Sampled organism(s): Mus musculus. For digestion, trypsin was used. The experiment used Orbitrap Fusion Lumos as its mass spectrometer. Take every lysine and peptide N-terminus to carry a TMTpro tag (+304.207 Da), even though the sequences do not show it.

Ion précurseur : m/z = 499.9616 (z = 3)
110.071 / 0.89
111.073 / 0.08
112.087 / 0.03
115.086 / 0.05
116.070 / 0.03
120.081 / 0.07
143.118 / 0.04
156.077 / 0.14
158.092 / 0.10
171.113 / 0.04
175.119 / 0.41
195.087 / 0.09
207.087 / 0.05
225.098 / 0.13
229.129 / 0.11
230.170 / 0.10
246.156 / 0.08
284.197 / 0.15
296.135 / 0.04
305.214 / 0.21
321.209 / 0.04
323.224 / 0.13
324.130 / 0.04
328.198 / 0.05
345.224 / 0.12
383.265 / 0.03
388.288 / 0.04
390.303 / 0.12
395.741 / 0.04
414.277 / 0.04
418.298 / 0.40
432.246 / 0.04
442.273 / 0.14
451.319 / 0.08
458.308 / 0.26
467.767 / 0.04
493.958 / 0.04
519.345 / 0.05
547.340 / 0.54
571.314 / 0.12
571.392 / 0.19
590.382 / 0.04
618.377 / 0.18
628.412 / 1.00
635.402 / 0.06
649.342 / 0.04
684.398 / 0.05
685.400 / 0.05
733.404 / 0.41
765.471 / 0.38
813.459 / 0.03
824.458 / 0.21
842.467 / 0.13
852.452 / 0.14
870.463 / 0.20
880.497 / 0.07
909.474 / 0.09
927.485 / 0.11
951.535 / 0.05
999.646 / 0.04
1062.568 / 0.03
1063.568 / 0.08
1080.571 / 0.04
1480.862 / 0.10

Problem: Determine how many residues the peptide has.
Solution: It contains 11 residues.

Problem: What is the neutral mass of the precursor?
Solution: Mass (neutral) 1496.863 Da, computed as (m/z − 1.00728) × 3.

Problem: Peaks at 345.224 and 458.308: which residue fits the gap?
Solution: With a residue mass of 113.084, leucine or isoleucine (L/I) matches the gap of 113.084.

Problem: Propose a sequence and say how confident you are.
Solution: {"LEAN[Deamidated]HGLLVAR": 0.99}

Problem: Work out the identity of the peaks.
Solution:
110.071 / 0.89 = imm. H
111.073 / 0.08 = imm. H M+1
112.087 / 0.03 = imm. R-NH3
115.086 / 0.05 = ?
116.070 / 0.03 = ?
120.081 / 0.07 = ?
143.118 / 0.04 = int. GL-CO
156.077 / 0.14 = ?
158.092 / 0.10 = y1-NH3
171.113 / 0.04 = int. GL
175.119 / 0.41 = y1
195.087 / 0.09 = int. HG
207.087 / 0.05 = ?
225.098 / 0.13 = ?
229.129 / 0.11 = y2-NH3
230.170 / 0.10 = ?
246.156 / 0.08 = y2
284.197 / 0.15 = int. GLL
296.135 / 0.04 = ?
305.214 / 0.21 = intact tag
321.209 / 0.04 = ?
323.224 / 0.13 = ?
324.130 / 0.04 = int. AN[Deamidated]H
328.198 / 0.05 = y3-NH3
345.224 / 0.12 = y3
383.265 / 0.03 = int. GLLV
388.288 / 0.04 = ?
390.303 / 0.12 = a1
395.741 / 0.04 = ?
414.277 / 0.04 = ?
418.298 / 0.40 = b1
432.246 / 0.04 = ?
442.273 / 0.14 = ?
451.319 / 0.08 = ?
458.308 / 0.26 = y4
467.767 / 0.04 = ?
493.958 / 0.04 = p-H2O+++
519.345 / 0.05 = a2
547.340 / 0.54 = b2
571.314 / 0.12 = ?
571.392 / 0.19 = y5
590.382 / 0.04 = a3
618.377 / 0.18 = b3
628.412 / 1.00 = y6
635.402 / 0.06 = ?
649.342 / 0.04 = ?
684.398 / 0.05 = ?
685.400 / 0.05 = ?
733.404 / 0.41 = b4
765.471 / 0.38 = y7
813.459 / 0.03 = ?
824.458 / 0.21 = ?
842.467 / 0.13 = a5
852.452 / 0.14 = b5-H2O
870.463 / 0.20 = b5
880.497 / 0.07 = y8
909.474 / 0.09 = b6-H2O
927.485 / 0.11 = b6
951.535 / 0.05 = y9
999.646 / 0.04 = ?
1062.568 / 0.03 = y10-H2O
1063.568 / 0.08 = ?
1080.571 / 0.04 = y10
1480.862 / 0.10 = ?

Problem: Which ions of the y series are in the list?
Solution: y1, y2, y3, y4, y5, y6, y7, y8, y9 and y10.

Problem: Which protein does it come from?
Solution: Caveolae-associated protein 3 (Cavin3, Q91VJ2), residues 109 to 119.